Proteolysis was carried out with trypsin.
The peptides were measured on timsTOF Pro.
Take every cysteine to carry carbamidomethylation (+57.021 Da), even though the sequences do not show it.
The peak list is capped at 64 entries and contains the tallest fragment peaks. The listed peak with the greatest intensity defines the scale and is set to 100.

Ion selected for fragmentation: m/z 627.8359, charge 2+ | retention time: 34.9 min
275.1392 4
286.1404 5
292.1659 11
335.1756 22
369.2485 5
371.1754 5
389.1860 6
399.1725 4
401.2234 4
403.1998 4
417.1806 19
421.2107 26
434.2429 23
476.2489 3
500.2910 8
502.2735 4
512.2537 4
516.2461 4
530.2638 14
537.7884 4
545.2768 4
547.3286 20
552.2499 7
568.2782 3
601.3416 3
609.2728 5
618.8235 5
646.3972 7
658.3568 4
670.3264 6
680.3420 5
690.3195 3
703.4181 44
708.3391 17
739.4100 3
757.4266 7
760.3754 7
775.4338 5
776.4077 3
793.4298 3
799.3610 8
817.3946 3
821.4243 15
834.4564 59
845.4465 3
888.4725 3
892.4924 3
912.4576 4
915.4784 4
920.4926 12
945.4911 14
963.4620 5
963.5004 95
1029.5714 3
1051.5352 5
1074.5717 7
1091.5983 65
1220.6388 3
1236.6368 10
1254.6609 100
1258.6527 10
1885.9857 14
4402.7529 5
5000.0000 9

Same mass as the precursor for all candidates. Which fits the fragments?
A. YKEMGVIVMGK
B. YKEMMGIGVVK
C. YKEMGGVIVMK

A: YKEMGVIVMGK.

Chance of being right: 99%
Fragment assignments: 335.1756 y3; 434.2429 y4; 547.3286 y5; 646.3972 y6; 703.4181 y7; 834.4564 y8; 963.5004 y9; 1091.5983 y10; 292.1659 b2; 421.2107 b3; 552.2499 b4; 609.2728 b5; 708.3391 b6; 821.4243 b7; 920.4926 b8; 1051.5352 b9; 945.4911 y9-H2O; 1074.5717 y10-NH3; 537.7884 y10-NH3²⁺; 275.1392 b2-NH3; 403.1998 b3-H2O; 680.3420 a6; 793.4298 a7; 892.4924 a8; 618.8235 precursor-H2O²⁺; 1254.6609 precursor; 369.2485 internal GVIV; 371.1754 internal KEM-H2O; 389.1860 internal KEM; 401.2234 internal MGVI; 417.1806 internal EMGV